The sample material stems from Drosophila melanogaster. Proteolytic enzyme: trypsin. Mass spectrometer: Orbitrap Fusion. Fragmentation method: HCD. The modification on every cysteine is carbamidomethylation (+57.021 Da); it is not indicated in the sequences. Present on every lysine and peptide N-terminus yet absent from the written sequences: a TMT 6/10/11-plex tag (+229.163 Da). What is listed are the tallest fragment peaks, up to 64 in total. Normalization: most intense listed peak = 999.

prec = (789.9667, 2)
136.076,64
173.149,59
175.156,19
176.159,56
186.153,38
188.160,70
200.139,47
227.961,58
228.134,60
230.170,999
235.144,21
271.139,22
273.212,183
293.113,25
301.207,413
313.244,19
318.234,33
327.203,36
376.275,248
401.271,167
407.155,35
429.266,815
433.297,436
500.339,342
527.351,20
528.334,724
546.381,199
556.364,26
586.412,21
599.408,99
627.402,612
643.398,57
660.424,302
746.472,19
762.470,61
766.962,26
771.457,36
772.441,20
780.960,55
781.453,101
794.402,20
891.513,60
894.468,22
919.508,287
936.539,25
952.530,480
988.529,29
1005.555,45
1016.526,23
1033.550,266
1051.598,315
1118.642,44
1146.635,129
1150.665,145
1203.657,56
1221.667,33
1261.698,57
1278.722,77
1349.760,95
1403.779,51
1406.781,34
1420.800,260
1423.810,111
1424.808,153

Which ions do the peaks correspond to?
y1 +K (376.275); y2 +G (433.297); y3 +L (546.381); y4 +N (660.424); y6 +YE (952.530); y7 +V (1051.598); y8 +V (1150.665); y9 +Q (1278.722); b1 +A (301.207); b2 +Q (429.266); b3 +V (528.334); b4 +V (627.402); b6 +YE (919.508); b7 +N (1033.550); b8 +L (1146.635); b9 +G (1203.657); y4-NH3 (643.398); y5-H2O (771.457); y9-NH3 (1261.698); b7-NH3 (1016.526); a1 (273.212); a2 (401.271); a3 (500.339); a4 (599.408); a6 (891.513); a7 (1005.555); a8 (1118.642); precursor-H2O++ (780.960); precursor-NH3++ (781.453); QV-CO internal (200.139); QV internal (228.134); YE internal (293.113); QVV internal (327.203); YEN internal (407.155); Imm-Y (136.076); whole tag (230.170)

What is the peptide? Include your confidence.
1) AQVVYENLGK (confidence 99%)